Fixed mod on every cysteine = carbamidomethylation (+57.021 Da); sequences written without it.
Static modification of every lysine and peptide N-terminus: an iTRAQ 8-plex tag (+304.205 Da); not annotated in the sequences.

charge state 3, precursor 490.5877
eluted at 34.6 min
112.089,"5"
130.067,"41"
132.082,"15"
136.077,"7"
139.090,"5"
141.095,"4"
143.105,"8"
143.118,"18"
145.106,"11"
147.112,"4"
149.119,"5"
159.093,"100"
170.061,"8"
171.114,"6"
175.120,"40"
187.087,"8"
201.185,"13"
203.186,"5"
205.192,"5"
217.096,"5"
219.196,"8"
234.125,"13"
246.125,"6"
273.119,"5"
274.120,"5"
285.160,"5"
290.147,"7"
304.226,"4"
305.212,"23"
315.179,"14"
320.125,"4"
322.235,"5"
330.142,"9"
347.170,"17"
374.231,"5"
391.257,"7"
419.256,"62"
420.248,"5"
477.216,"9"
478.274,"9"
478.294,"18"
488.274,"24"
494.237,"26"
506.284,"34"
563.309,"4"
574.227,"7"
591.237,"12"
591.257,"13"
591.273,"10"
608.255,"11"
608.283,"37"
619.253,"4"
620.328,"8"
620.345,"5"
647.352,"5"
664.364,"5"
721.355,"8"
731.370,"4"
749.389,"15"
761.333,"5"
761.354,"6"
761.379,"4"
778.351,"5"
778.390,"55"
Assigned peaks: y1 +R at 175.120, y2 +D at 290.147, y3 +G at 347.170, y4 +F at 494.237, y5 +N at 608.283, y6 +L at 721.355, y7 +G at 778.390, b1 +N at 419.256, b2 +S at 506.284, b4 +WG at 749.389, y2-NH3 at 273.119, y3-NH3 at 330.142, y4-NH3 at 477.216, y5-NH3 at 591.257, y7-NH3 at 761.354, b2-H2O at 488.274, b4-H2O at 731.370, a1 at 391.257, a2 at 478.294, a3 at 664.364, internal GL-CO at 143.118, internal GL at 171.114, internal SW-CO at 246.125, internal SW at 274.120, internal FGD at 320.125, imm(W) at 159.093, whole tag at 305.212
Potential peptides:
1. NSWGLNFGDR (0.90)
Elemental formula: C58[13C]7H96N19[15N]O19
Monoisotopic mass: 1468.7366 Da
Precursor error: +3.2 ppm
Share of listed intensity explained: 66%
Bond coverage: 9 of 9
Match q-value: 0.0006
Source protein: Cathepsin S (CTSS, A0ABI7ZW52)
Location: 248-257
Protein's organism: Felis catus
Measured neutral mass: 1468.741 Da
Residues whose order the peaks leave open: none

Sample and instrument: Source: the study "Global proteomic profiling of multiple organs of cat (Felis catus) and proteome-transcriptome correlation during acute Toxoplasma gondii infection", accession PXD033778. Species of origin: Felis catus. The sample: time: 7 days post-infection. Protease for the digest: trypsin. Instrument = TripleTOF 5600.